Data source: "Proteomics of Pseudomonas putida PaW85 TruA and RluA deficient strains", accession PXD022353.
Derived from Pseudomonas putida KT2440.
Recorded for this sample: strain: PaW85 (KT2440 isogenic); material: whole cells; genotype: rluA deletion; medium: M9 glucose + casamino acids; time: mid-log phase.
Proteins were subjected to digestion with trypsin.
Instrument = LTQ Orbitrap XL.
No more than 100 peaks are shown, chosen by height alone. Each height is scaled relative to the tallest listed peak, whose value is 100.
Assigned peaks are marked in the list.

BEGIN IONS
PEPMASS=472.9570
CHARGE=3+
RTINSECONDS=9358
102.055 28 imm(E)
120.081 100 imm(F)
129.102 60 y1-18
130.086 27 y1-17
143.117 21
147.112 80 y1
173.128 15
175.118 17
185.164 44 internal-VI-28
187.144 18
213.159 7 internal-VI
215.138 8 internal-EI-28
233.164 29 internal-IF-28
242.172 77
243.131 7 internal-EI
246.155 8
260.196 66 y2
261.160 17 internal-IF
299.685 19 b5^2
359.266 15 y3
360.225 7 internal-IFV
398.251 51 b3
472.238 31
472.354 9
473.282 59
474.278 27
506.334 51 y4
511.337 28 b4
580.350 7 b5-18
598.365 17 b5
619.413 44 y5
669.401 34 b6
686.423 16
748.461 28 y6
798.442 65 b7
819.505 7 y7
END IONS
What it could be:
#1 LRQISAEIFVIK, probability 0.99
Modifications: none | Molecular formula: C66H113N17O17 | Explained intensity: 74% | Backbone bonds with an ion: 9 of 11 | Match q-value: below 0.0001 | From protein: ATP-binding protein (PP_3988, Q88FU4) | Protein positions: 498-509 | Taxon: Pseudomonas putida | Neutral mass: 1415.849 Da | Order not shown by the fragments: L1-Q3